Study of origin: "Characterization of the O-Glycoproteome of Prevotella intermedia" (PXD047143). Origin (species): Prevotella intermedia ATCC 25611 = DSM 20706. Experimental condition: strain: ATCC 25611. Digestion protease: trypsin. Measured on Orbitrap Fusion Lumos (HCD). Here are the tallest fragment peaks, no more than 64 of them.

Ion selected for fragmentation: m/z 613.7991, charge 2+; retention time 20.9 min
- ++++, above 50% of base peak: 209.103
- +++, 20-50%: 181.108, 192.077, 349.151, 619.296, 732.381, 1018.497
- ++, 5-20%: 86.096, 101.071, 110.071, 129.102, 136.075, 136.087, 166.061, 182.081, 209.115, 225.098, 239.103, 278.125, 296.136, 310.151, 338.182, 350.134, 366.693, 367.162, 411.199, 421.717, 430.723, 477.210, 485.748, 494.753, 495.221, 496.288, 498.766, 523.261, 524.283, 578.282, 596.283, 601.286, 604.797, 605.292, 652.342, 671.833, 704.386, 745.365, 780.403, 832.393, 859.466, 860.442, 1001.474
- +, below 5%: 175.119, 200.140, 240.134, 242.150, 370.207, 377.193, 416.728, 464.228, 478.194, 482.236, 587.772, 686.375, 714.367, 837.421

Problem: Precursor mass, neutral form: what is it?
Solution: 1225.584 Da, found by subtracting 1.00728 from the m/z and multiplying the difference by 2.

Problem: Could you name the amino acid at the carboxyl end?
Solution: Y, tyrosine.

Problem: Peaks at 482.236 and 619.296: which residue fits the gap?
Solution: Difference 137.060, in line with histidine (H) (residue mass 137.059).

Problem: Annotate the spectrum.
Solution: 182.081 y1 +Y, 239.103 y2 +G, 367.162 y3 +Q, 495.221 y4 +Q, 745.365 y6 +HI, 832.393 y7 +S, 1018.497 y9 +SV, 578.282 y10^2 +H, 209.103 b2 +AH, 296.136 b3 +S, 482.236 b5 +VS, 619.296 b6 +H, 310.151 b6^2, 732.381 b7 +I, 366.693 b7^2, 860.442 b8 +Q, 430.723 b8^2, 494.753 b9^2 +Q, 523.261 b10^2 +G, 349.151 y3-H2O, 350.134 y3-NH3, 477.210 y4-H2O, 478.194 y4-NH3, 1001.474 y9-NH3, 278.125 b3-H2O, 377.193 b4-H2O, 464.228 b5-H2O, 601.286 b6-H2O, 714.367 b7-H2O, 421.717 b8-H2O^2, 485.748 b9-H2O^2, 181.108 a2, 704.386 a7, 604.797 parent-H2O^2, 605.292 parent-NH3^2, 225.098 HS internal, 242.150 IQ internal, 338.182 SHI internal, 370.207 IQQ internal, 411.199 HSVS internal, 86.096 imm(L/I), 101.071 imm(Q), 110.071 imm(H), 136.075 imm(Y)

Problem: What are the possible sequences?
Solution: AHSVSHIQQGY
Certainty: very high
Also possible: none

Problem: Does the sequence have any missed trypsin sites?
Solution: The peptide contains none.

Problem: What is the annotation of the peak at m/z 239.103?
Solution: The ion at m/z 239.103 is y2, corresponding to the last 2 residues (GY), charge 1+.